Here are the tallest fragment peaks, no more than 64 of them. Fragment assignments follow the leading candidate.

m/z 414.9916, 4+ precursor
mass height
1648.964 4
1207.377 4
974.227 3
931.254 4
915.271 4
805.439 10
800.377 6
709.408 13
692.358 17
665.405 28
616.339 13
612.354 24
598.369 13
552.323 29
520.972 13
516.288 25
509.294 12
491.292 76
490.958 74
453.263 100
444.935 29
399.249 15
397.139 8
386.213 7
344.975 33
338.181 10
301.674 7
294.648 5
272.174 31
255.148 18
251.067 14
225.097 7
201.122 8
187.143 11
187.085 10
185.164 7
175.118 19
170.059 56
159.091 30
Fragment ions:
159.09: Imm-W
175.12: y1+
453.26: y13+++
490.96: y14+++
491.29: y14+++ isotope
516.29: y10++
612.35: y5+
709.41: y6+
Match: WIAVRPGAPPPSRPR
Reliability: 99%
Intensity explained: 45% | Backbone bonds with an ion: 6 of 14 | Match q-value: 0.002 | Source protein: DUF4328 domain-containing protein (MSMEI_6256, I7GAT1) | Position in protein: 62-76 | Protein's organism: Mycolicibacterium smegmatis | Precursor neutral mass: 1655.937 Da

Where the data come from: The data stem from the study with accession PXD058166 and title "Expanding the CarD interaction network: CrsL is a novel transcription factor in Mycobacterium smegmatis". This sample is of Mycolicibacterium smegmatis origin. Sample conditions: material: cells; genotype: ApeB-FLAG; treatment: anhydrotetracycline induction; dose: 10 ng/mL anhydrotetracycline; time: stationary phase (24 h); medium: Middlebrook 7H9 with 0.2% glycerol and 0.05% Tween 80; extract: anti-FLAG immunoprecipitation eluate. Digestion was done with trypsin. Recorded with HCD fragmentation (instrument: Orbitrap Fusion Lumos).